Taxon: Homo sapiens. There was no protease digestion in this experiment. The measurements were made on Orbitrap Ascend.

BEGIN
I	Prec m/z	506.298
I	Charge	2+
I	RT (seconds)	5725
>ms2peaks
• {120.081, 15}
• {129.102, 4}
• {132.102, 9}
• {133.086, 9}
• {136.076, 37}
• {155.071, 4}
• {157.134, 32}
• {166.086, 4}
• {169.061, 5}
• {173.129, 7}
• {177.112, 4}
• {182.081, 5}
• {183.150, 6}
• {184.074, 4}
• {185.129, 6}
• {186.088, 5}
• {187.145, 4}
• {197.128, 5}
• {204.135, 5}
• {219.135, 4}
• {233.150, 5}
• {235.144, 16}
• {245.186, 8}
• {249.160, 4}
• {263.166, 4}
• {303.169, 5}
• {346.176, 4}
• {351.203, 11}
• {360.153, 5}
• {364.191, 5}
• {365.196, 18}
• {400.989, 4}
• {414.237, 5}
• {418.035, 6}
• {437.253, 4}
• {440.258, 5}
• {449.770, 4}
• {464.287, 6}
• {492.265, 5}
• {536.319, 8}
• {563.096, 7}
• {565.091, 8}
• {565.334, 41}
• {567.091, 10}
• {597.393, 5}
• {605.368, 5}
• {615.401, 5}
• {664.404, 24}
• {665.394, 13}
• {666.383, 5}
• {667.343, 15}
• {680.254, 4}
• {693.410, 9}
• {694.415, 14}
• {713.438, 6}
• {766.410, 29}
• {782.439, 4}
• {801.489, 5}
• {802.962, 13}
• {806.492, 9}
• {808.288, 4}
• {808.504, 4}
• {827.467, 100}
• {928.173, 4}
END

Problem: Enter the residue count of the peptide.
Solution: 9 amino acid residues.

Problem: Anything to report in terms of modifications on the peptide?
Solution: Nope.

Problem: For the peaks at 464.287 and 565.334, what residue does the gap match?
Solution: The gap equals 101.047 and corresponds to threonine (T), which has a residue mass of 101.048.

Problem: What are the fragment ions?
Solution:
m/z 204.14: y2
m/z 351.20: y3
m/z 464.29: y4
m/z 565.33: y5
m/z 664.40: y6
m/z 827.47: y7
m/z 414.24: y7++
m/z 185.13: b2
m/z 129.10: y1-H2O
m/z 157.13: a2
m/z 120.08: imm F
m/z 136.08: imm Y

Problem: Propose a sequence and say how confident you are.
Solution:
  ALYVTLFGK, probability 0.99

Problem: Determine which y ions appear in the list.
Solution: y2, y3, y4, y5, y6 and y7.

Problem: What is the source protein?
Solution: Nephrocystin-3 (NPHP3, Q7Z494), residues 712 to 720.

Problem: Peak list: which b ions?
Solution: b2.